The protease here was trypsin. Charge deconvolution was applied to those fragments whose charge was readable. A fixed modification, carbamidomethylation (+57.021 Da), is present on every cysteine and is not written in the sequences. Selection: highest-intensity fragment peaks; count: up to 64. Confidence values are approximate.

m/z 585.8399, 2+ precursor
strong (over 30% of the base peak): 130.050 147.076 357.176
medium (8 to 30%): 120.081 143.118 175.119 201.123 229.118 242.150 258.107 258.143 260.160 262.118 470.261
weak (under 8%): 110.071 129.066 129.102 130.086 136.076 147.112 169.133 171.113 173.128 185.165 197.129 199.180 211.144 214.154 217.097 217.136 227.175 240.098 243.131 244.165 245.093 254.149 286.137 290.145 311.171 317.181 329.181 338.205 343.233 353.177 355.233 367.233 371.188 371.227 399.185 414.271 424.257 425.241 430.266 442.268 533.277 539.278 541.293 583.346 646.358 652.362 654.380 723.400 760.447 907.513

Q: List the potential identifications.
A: VEQLIASIGLQ
Reliability: secure, 99%

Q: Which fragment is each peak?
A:
y1: 147.076
y2: 260.160
y3: 317.181
y4: 430.266
b2: 229.118
b3: 357.176
b4: 470.261
b5: 583.346
b6: 654.380
y1-H2O: 129.066
y1-NH3: 130.050
y2-H2O: 242.150
y2-NH3: 243.131
b7-H2O: 723.400
a2: 201.123
a3: 329.181
a4: 442.268
IG-CO internal: 143.118
IG internal: 171.113
LI-CO internal: 199.180
LI internal: 227.175
EQ-H2O internal: 240.098
EQ internal: 258.107
SIG internal: 258.143
QLI internal: 355.233
SIGL internal: 371.227

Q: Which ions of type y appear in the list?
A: y1, y2, y3 and y4.